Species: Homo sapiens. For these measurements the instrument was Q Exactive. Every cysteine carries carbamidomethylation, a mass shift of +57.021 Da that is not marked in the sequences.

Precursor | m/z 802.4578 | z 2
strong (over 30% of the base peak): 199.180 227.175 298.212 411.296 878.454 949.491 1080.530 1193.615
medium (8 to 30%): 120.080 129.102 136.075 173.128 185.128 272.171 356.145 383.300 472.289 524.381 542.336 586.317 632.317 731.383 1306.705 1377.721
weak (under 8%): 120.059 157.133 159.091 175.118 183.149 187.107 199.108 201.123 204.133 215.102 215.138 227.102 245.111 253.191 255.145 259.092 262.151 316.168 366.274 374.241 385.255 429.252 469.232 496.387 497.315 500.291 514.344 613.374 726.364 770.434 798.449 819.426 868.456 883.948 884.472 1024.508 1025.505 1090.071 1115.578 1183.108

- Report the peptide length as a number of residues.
  The peptide has 14 residues.

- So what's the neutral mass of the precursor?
  Computed: 1602.901 Da. Method: (m/z − 1.00728) × 2.

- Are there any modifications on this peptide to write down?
  No modifications to list.

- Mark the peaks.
  175.118 is y1 +R, 272.171 is y2 +P, 385.255 is y3 +L, 472.289 is y4 +S, 632.317 is y5 +C, 731.383 is y6 +V, 878.454 is y7 +F, 949.491 is y8 +A, 1080.530 is y9 +M, 1193.615 is y10 +L, 1306.705 is y11 +L, 227.175 is b2 +LI, 298.212 is b3 +A, 411.296 is b4 +L, 524.381 is b5 +L, 255.145 is y2-NH3, 199.180 is a2, 383.300 is a4, 496.387 is a5, 157.133 is int. IA-CO, 173.128 is int. SL-CO, 185.128 is int. IA, 201.123 is int. SL, 316.168 is int. LMA, 429.252 is int. ALLM, 120.080 is immonium F

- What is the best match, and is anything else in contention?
  LIALLMAFVCSLPR - 99%

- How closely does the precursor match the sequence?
  Calc. m/z 802.4568, error +1.3 ppm.

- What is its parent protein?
  MMS19 nucleotide excision repair protein homolog (MMS19, Q96T76), residues 714 to 727.

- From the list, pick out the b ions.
  b2, b3, b4 and b5.

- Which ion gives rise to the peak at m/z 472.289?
  At m/z 472.289: y4, corresponding to the last 4 residues (SLPR), charge 1+.